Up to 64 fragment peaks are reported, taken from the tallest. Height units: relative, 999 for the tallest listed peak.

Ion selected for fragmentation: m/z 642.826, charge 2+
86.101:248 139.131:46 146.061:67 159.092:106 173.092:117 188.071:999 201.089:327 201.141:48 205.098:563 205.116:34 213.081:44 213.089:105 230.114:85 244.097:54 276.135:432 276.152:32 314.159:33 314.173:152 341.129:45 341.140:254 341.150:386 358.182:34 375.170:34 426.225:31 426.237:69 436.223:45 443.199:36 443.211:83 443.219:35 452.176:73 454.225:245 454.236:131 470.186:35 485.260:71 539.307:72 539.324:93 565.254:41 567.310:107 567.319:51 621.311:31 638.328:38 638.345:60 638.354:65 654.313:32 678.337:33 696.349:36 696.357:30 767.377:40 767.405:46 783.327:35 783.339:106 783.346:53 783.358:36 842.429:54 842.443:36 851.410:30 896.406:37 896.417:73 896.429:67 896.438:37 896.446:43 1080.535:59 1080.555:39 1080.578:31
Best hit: AELEPDQLLAW
Confidence in the match: secure
PTMs: none
Chemical formula: C59H89N13O19
Monoisotopic mass: 1283.6398 Da
Share of listed intensity explained: 32%
Backbone bonds with an ion: 7 of 10
Matched peaks: [(159.092, "immonium W"), (173.092, "a(2)"), (201.089, "b(2)"), (205.098, "y(1)"), (276.135, "y(2)"), (314.173, "b(3)"), (443.211, "b(4)"), (470.186, "internal-EPDQ"), (567.319, "internal-PDQLL"), (638.354, "internal-PDQLLA"), (783.346, "b(7)"), (842.443, "y(7)"), (896.438, "b(8)"), (1080.555, "b(10)")]

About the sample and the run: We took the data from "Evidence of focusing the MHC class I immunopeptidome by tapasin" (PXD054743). Source organism: Homo sapiens. Sample details: strain: LCL 721.220; material: B-lymphoblast cell line; genotype: HLA-B*44:02 with tapasin; extract: MHC class I immunoaffinity purified peptides, acid eluted; fraction: 8. No protease was used to prepare these peptides. MS instrument: TripleTOF 5600.